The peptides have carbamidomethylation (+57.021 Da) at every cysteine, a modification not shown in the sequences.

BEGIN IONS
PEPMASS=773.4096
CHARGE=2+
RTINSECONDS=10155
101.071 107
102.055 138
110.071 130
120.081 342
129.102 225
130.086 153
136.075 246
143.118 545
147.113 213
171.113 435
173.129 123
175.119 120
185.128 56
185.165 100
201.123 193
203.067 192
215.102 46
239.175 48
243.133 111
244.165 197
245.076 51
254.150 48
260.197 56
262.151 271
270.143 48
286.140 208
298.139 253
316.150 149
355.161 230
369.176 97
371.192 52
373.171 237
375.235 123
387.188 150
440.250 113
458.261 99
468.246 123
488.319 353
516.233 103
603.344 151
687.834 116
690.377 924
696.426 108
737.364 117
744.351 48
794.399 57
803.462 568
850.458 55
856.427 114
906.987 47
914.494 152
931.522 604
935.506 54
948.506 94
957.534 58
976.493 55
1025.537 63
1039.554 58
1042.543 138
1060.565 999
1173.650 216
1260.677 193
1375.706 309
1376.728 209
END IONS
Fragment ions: [(175.12, "y1 +R"), (262.15, "y2 +S"), (375.24, "y3 +I"), (488.32, "y4 +L"), (603.34, "y5 +N(deam)"), (690.38, "y6 +S"), (803.46, "y7 +I"), (931.52, "y8 +Q"), (1060.57, "y9 +E"), (1173.65, "y10 +L"), (1260.68, "y11 +S"), (1375.71, "y12 +D"), (171.11, "b2 +AV"), (286.14, "b3 +D"), (373.17, "b4 +S"), (914.49, "y8-17"), (1042.54, "y9-18"), (355.16, "b4-18"), (468.25, "b5-18"), (143.12, "a2"), (173.13, "int SL-28"), (201.12, "int SL"), (203.07, "int DS"), (215.10, "int VD"), (243.13, "int LE"), (298.14, "int DSL-18"), (316.15, "int DSL"), (371.19, "int LEQ"), (101.07, "imm Q"), (102.06, "imm E")]
Peptide: AVDSLEQISN(deam)LISR [confident, 99%]
Modifications: deamidation on N10; Molecular formula: C65H112N18O25; Measured neutral mass: 1544.805 Da

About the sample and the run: Source organism: Homo sapiens. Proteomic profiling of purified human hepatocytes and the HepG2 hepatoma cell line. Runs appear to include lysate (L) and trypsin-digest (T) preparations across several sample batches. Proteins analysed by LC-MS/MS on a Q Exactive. Conditions of this sample: method: Q Exactive, LC-MS/MS. Digest: trypsin. Fragmented by HCD.